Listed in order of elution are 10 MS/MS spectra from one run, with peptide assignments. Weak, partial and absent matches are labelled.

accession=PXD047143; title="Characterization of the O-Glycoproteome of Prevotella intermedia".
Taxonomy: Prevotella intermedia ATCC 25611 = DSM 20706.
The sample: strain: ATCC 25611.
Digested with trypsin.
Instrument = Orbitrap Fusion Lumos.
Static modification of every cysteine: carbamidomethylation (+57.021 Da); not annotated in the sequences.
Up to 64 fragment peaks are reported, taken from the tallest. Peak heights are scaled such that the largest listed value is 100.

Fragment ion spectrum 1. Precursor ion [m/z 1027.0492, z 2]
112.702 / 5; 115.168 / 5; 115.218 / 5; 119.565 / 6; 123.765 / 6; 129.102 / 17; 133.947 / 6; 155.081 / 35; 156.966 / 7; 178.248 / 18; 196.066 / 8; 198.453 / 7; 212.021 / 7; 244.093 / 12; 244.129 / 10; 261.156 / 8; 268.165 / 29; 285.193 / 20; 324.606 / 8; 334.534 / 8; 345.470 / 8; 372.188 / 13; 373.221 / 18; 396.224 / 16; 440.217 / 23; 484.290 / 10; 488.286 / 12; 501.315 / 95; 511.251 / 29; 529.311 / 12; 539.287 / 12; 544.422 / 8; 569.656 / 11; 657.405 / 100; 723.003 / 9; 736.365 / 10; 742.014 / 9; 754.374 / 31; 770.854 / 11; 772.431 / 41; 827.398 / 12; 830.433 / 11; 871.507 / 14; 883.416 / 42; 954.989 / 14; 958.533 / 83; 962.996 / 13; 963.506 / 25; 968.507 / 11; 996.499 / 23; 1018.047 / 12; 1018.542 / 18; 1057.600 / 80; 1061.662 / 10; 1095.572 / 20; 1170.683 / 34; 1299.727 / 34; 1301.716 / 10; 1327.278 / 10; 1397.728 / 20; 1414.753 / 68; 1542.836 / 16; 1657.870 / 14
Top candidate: (+26)-AGLQDKDEIVSVDGVPTRK
Confidence: 90%
Share of listed intensity explained: 73% | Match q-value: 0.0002 | Source protein: Peptidase (CTM62_09230, A0A2D3L8Z5)
Ions assigned: y(4) 501.32 | y(6) 657.41 | y(7) 772.43 | y(8) 871.51 | y(9) 958.53 | y(10) 1057.60 | y(11) 1170.68 | y(12) 1299.73 | y(13) 1414.75 | y(14) 1542.84 | y(15) 1657.87 | b(2) 155.08 | b(3) 268.17 | b(4) 396.22 | b(5) 511.25 | b(7) 754.37 | b(8) 883.42 | b(9) 996.50 | b(10) 1095.57 | y(1)-H2O 129.10 | y(4)-NH3 484.29 | y(13)-NH3 1397.73 | b(7)-H2O 736.37 | b(10)-H2O++ 539.29 | a(9) 968.51 | precursor-H2O++ 1018.05 | precursor-NH3++ 1018.54 | internal QD 244.09 | internal DK 244.13 | internal QDK 372.19

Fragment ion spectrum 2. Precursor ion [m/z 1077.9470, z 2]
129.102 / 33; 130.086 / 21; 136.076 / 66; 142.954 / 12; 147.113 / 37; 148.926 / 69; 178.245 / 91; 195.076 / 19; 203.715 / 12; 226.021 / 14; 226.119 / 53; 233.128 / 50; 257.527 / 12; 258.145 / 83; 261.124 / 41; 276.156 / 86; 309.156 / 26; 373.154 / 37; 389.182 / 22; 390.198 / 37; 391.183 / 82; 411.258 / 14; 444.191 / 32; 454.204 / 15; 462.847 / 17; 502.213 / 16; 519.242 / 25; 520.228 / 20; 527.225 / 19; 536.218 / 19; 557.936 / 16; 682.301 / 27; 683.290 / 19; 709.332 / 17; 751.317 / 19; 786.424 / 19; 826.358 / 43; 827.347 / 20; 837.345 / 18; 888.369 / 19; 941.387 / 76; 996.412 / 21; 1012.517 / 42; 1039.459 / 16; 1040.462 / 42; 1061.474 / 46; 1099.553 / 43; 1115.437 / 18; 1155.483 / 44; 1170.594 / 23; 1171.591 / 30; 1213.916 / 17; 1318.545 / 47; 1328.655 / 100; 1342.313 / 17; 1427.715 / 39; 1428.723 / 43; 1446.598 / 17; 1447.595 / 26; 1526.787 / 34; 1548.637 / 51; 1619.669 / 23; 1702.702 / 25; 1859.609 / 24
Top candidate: YPQM(ox)ATEYDVNGSYEN(deam)EK
Confidence: 65%
Other contenders: YPQM(ox)ATEYDVN(deam)GSYENEK 35%
These differ only in where the modification sits.
Ions assigned, assuming the first: y(1) 147.11 | y(2) 276.16 | y(3) 391.18 | y(4) 520.23 | y(5) 683.29 | y(7) 827.35 | y(8) 941.39 | y(9) 1040.46 | y(10) 1155.48 | y(11) 1318.55 | y(12) 1447.60 | y(13) 1548.64 | y(14) 1619.67 | y(17)++ 996.41 | b(2) 261.12 | b(3) 389.18 | b(4) 536.22 | b(7) 837.35 | b(9) 1115.44 | y(1)-H2O 129.10 | y(1)-NH3 130.09 | y(2)-H2O 258.15 | y(4)-H2O 502.21 | y(15)-CH4SO 1702.70 | a(2) 233.13 | internal PQ 226.12 | internal PQM(ox) 373.15 | internal PQM(ox)A 444.19 | immonium Y 136.08

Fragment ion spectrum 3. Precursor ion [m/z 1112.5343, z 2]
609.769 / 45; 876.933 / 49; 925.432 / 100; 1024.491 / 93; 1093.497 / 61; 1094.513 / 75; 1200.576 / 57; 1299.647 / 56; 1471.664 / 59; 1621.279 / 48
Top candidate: LNEDKAEEATVVGDNE(me)VSYK
Confidence: 30%
Other contenders: LNEDKAEEATVVGD(me)NEVSYK 10%
These differ only in where the modification sits.
Ions assigned, assuming the first: y(8) 925.43 | y(9) 1024.49 | y(16)++ 876.93 | b(11) 1200.58 | b(12) 1299.65 | b(14) 1471.66

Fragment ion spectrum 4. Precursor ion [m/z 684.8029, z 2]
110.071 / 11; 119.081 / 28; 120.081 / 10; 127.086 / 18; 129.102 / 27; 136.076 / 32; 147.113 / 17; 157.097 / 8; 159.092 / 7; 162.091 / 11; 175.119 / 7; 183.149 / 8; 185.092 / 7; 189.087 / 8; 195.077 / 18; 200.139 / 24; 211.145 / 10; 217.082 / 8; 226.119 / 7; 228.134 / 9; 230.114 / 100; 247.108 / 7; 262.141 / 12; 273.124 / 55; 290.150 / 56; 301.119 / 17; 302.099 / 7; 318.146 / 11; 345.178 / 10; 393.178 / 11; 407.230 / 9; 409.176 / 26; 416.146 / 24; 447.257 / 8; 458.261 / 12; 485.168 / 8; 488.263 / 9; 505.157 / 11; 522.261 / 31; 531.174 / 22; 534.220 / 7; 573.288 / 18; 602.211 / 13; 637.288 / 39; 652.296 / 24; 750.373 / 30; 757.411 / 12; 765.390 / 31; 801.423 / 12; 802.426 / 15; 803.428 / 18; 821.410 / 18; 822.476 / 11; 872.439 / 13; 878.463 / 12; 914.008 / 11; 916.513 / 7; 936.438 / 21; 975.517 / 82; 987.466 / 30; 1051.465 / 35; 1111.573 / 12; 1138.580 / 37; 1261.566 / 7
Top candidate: (+26)-QYDDALDIM(ox)DK
Confidence: 30%
Ions assigned: y(1) 147.11 | y(2) 262.14 | y(3) 409.18 | y(4) 522.26 | y(5) 637.29 | y(6) 750.37 | y(7) 821.41 | y(8) 936.44 | y(9) 1051.47 | b(2) 318.15 | y(1)-H2O 129.10 | y(3)-CH4SO 345.18 | y(4)-CH4SO 458.26 | y(5)-CH4SO 573.29 | y(7)-CH4SO 757.41 | y(8)-CH4SO 872.44 | y(9)-CH4SO 987.47 | b(2)-NH3 301.12 | b(3)-NH3 416.15 | b(4)-NH3 531.17 | b(5)-NH3 602.21 | a(1) 127.09 | a(2) 290.15 | internal DDA 302.10 | immonium Y 136.08

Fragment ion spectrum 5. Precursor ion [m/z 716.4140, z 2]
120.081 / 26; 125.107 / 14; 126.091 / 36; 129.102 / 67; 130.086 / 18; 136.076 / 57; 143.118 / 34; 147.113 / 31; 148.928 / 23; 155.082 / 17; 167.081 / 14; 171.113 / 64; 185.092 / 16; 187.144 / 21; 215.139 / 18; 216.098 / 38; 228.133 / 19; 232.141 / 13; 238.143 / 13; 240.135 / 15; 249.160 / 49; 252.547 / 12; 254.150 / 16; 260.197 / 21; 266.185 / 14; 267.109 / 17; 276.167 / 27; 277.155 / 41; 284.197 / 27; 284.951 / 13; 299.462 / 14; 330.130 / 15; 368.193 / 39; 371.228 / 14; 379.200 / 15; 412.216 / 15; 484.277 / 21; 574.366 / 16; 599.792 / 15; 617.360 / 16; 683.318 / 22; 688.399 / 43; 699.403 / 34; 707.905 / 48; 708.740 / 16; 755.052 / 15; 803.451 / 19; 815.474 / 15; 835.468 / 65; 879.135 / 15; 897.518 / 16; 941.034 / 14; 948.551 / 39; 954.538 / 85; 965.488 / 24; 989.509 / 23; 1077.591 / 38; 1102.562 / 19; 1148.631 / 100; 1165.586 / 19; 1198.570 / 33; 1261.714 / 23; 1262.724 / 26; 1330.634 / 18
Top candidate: (ac)-KLAEIFATQQLK
Confidence: 85%
Other contenders: K(ac)LAEIFATQQLK 5%
These differ only in where the modification sits.
Share of listed intensity explained: 42% | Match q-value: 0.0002
Ions assigned, assuming the first: y(1) 147.11 | y(2) 260.20 | y(5) 617.36 | y(6) 688.40 | y(7) 835.47 | y(8) 948.55 | y(9) 1077.59 | y(10) 1148.63 | y(11) 1261.71 | b(1) 171.11 | b(2) 284.20 | b(4) 484.28 | y(1)-H2O 129.10 | y(1)-NH3 130.09 | y(3)-NH3 371.23 | b(2)-H2O 266.19 | a(1) 143.12 | precursor-NH3++ 707.91 | immonium F 120.08 | y(11) 13C 1262.72

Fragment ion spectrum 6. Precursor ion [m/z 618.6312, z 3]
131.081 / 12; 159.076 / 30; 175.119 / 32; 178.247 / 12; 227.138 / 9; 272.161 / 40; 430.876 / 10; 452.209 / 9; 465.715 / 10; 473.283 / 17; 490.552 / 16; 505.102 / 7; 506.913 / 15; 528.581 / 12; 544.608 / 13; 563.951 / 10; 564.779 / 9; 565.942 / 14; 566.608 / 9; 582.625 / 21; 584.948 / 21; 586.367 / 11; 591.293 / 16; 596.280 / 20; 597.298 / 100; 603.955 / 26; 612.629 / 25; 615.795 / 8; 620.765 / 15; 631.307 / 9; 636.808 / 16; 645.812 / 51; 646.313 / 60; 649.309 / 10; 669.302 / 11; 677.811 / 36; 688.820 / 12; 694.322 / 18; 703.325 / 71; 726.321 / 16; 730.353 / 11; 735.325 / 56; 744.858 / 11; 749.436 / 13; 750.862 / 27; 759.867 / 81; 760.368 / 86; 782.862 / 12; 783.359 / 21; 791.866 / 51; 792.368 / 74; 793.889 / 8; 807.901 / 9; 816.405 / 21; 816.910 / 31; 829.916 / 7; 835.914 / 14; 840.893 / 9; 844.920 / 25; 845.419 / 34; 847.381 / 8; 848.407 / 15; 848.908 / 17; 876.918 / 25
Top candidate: not identified

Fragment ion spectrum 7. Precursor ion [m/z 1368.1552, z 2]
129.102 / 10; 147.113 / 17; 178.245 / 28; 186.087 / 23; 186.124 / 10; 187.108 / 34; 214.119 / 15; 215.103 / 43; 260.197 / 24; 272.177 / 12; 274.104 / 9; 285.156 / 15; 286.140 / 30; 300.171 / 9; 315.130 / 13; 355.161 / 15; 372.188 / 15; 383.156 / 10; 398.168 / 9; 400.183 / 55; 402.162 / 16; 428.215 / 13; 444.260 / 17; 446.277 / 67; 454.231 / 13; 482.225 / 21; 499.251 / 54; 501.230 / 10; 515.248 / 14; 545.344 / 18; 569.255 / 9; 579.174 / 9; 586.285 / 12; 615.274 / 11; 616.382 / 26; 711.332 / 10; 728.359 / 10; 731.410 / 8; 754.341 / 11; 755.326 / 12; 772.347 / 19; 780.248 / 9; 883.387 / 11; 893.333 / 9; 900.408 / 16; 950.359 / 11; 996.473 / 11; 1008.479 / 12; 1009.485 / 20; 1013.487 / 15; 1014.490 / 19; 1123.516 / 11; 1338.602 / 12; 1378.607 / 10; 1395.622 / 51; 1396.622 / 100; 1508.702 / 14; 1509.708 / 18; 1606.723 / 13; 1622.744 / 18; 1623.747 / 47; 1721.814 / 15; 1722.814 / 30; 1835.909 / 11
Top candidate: DVANVSGEQIVN(deam)IGSQDMNDTVWLK isolated at M+2
Confidence: 50%
Other contenders: DVANVSGEQIVNIGSQDMN(deam)DTVWLK isolated at M+2 30%; DVANVSGEQIVNIGSQ(deam)DMNDTVWLK isolated at M+2 10%
Ions assigned, assuming the first: y(1) 147.11 | y(2) 260.20 | y(3) 446.28 | y(4) 545.34 | b(2) 215.10 | b(3) 286.14 | b(4) 400.18 | b(5) 499.25 | b(6) 586.29 | b(8) 772.35 | b(9) 900.41 | b(10) 1013.49 | y(1)-H2O 129.10 | b(4)-NH3 383.16 | b(5)-NH3 482.23 | b(6)-NH3 569.26 | b(8)-H2O 754.34 | b(8)-NH3 755.33 | b(9)-NH3 883.39 | b(10)-NH3 996.47 | a(2) 187.11 | a(4) 372.19 | internal SGE 274.10 | internal VAN 285.16 | internal GEQ 315.13 | internal SGEQ 402.16 | internal GEQI 428.22 | b(10) 13C 1014.49

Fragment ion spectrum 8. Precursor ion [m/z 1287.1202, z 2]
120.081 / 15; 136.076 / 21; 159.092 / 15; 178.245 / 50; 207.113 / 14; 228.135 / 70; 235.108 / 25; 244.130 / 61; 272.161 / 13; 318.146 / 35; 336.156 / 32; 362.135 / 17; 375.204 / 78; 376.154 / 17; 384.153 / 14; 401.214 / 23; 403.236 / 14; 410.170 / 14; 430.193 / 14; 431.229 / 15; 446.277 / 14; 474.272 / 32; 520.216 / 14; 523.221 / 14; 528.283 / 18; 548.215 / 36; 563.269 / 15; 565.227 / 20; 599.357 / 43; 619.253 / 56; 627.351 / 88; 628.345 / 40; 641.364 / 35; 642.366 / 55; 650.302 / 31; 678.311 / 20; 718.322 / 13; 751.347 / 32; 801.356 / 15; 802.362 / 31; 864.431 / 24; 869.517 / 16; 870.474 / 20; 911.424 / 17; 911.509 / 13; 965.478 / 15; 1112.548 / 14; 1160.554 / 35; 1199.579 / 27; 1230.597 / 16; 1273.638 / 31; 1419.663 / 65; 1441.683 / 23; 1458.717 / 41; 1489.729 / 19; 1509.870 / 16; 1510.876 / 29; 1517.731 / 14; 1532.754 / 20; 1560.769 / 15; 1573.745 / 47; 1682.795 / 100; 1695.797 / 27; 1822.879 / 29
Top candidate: none found

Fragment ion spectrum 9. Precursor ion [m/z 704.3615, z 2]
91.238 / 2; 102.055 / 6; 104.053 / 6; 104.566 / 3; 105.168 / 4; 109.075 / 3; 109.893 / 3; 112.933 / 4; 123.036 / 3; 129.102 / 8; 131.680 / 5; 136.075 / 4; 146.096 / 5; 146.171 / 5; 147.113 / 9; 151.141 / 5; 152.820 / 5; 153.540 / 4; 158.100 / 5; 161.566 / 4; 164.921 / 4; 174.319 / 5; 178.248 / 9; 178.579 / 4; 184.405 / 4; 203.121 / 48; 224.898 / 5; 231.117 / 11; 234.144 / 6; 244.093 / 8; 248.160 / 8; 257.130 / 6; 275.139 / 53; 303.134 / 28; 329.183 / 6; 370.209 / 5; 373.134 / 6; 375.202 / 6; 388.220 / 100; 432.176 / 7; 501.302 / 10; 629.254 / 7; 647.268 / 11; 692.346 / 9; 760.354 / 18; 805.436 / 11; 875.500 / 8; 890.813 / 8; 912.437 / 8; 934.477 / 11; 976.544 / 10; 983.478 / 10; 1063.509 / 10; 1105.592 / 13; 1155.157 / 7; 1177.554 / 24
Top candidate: (+26)-EFETNLFIPGSK
Confidence: 90%
Share of listed intensity explained: 52% | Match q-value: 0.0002 | Source protein: succinate dehydrogenase (sdhA, A0A0S3UKA6)
Ions assigned: y(1) 147.11 | y(2) 234.14 | y(4) 388.22 | y(5) 501.30 | y(8) 875.50 | y(9) 976.54 | y(10) 1105.59 | b(2) 303.13 | b(3) 432.18 | b(5) 647.27 | b(6) 760.35 | y(1)-H2O 129.10 | y(4)-H2O 370.21 | b(5)-H2O 629.25 | a(2) 275.14 | internal TNL 329.18 | internal NLF 375.20 | immonium E 102.06

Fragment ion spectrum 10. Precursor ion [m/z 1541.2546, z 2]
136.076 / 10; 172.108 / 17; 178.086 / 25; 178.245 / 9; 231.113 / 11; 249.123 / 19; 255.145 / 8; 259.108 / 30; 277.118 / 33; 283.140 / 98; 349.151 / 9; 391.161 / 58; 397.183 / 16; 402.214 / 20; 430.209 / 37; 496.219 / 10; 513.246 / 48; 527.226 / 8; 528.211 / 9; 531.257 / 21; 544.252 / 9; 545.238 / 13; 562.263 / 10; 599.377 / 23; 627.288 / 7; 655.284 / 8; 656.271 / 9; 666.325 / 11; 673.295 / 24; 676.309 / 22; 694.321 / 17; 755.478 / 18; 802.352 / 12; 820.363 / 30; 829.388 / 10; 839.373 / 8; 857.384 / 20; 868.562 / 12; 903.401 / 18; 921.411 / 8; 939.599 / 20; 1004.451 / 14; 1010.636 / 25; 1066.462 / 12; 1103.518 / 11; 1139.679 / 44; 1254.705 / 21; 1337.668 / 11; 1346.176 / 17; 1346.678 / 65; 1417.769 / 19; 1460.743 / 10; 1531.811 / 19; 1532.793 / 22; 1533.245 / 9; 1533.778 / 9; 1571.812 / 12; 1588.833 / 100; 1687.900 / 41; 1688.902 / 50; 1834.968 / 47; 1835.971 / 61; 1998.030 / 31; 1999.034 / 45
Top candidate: (ac)-YANPGQFTYYFVGNYDEAALRPLIEK
Confidence: 80%
Ions assigned: y(5) 599.38 | y(6) 755.48 | y(7) 868.56 | y(8) 939.60 | y(9) 1010.64 | y(10) 1139.68 | y(11) 1254.71 | y(12) 1417.77 | y(13) 1531.81 | y(14) 1588.83 | y(15) 1687.90 | y(16) 1834.97 | y(17) 1998.03 | y(23)++ 1346.18 | b(2) 277.12 | b(3) 391.16 | b(5) 545.24 | b(6) 673.30 | b(7) 820.36 | b(8) 921.41 | y(14)-NH3 1571.81 | y(23)-NH3++ 1337.67 | b(2)-H2O 259.11 | b(5)-H2O 527.23 | b(5)-NH3 528.21 | b(6)-H2O 655.28 | b(6)-NH3 656.27 | b(7)-H2O 802.35 | b(8)-H2O 903.40 | b(9)-H2O 1066.46 | a(1) 178.09 | a(2) 249.12 | internal ANP 283.14 | internal NPGQ 397.18 | internal PGQF 430.21 | internal PGQFT 531.26 | internal PGQFTY 694.32 | immonium Y 136.08 | y(15) 13C 1688.90 | y(16) 13C 1835.97 | y(17) 13C 1999.03